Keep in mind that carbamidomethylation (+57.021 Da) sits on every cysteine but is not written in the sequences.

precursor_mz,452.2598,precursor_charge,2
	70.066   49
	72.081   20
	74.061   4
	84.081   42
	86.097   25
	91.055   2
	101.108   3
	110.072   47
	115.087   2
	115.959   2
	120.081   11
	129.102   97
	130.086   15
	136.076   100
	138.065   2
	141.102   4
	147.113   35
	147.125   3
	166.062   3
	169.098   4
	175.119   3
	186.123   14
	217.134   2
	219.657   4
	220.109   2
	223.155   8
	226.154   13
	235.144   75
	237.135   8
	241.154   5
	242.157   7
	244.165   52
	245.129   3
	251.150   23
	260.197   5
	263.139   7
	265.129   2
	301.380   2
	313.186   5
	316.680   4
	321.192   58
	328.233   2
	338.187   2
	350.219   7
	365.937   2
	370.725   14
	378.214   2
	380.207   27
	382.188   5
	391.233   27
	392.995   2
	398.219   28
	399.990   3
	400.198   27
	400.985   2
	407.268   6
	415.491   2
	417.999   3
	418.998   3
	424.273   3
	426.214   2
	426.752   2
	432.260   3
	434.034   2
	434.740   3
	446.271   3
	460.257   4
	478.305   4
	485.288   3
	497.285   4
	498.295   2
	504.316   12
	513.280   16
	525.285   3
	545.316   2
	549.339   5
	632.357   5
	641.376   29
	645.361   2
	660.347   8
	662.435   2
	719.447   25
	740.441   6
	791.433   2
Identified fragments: 147.113 (y1+), 244.165 (y2+), 391.233 (y3+), 504.316 (y4+), 641.376 (y5+), 321.192 (y5++), 740.441 (y6+), 370.725 (y6++), 263.139 (b2+), 400.198 (b3+), 513.280 (b4+), 660.347 (b5+), 129.102 (y1-H2O+), 130.086 (y1-NH3+), 226.154 (y2-H2O+), 245.129 (b2-H2O+), 382.188 (b3-H2O+), 235.144 (a2+), 485.288 (a4+), 632.357 (a5+), 223.155 (int HL-CO), 237.135 (int VH), 251.150 (int HL), 350.219 (int VHL), 398.219 (int HLF), 497.285 (int VHLF), 70.066 (imm. P), 72.081 (imm. V), 84.081 (imm. K-NH3), 86.097 (imm. L/I), 101.108 (imm. K), 110.072 (imm. H), 120.081 (imm. F), 136.076 (imm. Y)
ID: YVHLFPK, 99%
PTMs: none
Formula: C46H66N10O9
Monoisotopic mass: 902.5014 Da
Backbone bonds with an ion: 6 of 6
Species: Homo sapiens
Neutral mass: 902.505 Da
Residues the ladder does not order: none
Likely also present: GKGLAAFLK, charge 2, m/z 452.79; its peaks: 186.123 (b2+), 260.197 (y2+), 407.268 (y3+), 478.305 (y4+), 549.339 (y5+), 719.447 (y7+)

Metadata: The biological source of the sample is Homo sapiens. Proteolysis was carried out with trypsin. The instrument in this experiment was Q Exactive HF; ions were fragmented by HCD.